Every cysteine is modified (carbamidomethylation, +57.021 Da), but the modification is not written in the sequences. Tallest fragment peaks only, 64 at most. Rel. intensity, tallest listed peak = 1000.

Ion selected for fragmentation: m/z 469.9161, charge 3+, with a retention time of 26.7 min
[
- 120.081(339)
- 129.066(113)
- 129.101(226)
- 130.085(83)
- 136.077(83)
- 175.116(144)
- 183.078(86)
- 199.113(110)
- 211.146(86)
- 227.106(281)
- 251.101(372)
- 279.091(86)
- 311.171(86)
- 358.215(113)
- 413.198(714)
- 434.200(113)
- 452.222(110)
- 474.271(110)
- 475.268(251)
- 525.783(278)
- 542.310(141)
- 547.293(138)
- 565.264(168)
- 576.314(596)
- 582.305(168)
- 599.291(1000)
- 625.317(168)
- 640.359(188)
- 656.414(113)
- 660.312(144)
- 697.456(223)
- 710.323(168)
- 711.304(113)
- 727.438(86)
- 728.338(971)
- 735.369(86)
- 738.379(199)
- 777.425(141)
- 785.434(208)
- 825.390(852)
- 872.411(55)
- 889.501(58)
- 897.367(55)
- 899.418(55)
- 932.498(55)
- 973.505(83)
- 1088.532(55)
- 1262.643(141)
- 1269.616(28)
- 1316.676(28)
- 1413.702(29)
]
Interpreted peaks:
mz,ion
175.12,y1 +R
358.22,y6^2
475.27,y8^2 +FS
525.78,y9^2 +T
576.31,y10^2 +T
129.07,b2 +GA
542.31,y4-NH3
785.43,y7-NH3
932.50,y8-NH3
1262.64,y11-NH3
120.08,F immonium
Possible peptides:
#1 GAQTTFSGVLRDR (confident)
Mods: none | Elemental formula: C59H98N20O20 | Calculated monoisotopic mass: 1406.7266 Da | Precursor mass error: -0.1 ppm | Bonds covered: 6 of 12 | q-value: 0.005 | Precursor neutral mass: 1406.726 Da

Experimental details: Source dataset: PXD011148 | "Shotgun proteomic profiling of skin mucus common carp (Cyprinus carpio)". Species: Cyprinus carpio. The digestion used trypsin. Data acquired on TripleTOF 5600.